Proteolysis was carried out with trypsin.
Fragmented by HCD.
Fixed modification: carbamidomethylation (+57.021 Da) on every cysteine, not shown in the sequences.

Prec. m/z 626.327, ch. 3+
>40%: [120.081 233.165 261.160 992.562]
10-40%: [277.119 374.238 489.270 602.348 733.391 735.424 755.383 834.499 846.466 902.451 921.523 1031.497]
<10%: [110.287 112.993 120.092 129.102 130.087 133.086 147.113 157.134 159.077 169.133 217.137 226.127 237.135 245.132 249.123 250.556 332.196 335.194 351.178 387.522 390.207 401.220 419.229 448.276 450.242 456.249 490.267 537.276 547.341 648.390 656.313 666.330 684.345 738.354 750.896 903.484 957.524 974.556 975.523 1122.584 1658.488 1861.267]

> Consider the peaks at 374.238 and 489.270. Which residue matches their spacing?
Gap: 115.032 | Match: aspartate (D) | Residue mass: 115.027

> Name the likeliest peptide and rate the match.
VHNVSFAFELMLDGGLK
Estimated confidence: 99%
Alternative assignments: none close

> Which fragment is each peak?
{"y(1)+": 147.113, "y(4)+": 374.238, "y(5)+": 489.270, "y(6)+": 602.348, "y(7)+": 733.391, "y(8)+": 846.466, "y(9)+": 975.523, "y(10)+": 1122.584, "b(2)+": 237.135, "b(3)+": 351.178, "b(4)+": 450.242, "b(5)+": 537.276, "b(6)+": 684.345, "b(7)+": 755.383, "b(8)+": 902.451, "b(9)+": 1031.497, "y(1)-H2O+": 129.102, "y(1)-NH3+": 130.087, "y(9)-H2O+": 957.524, "b(6)-H2O+": 666.330, "b(7)-NH3+": 738.354, "internal-LM-CO": 217.137, "internal-LM": 245.132, "internal-FE-CO": 249.123, "internal-FE": 277.119, "imm F": 120.081}
Another precursor seems to contribute: FLASVSTVLTSK, charge 2, m/z 626.86; its peaks: b(2)+ 261.160, b(3)+ 332.196, y(3)+ 335.194, b(4)+ 419.229, y(4)+ 448.276, y(5)+ 547.341, y(6)+ 648.390, y(7)+ 735.424, y(9)+ 921.523, y(10)+ 992.562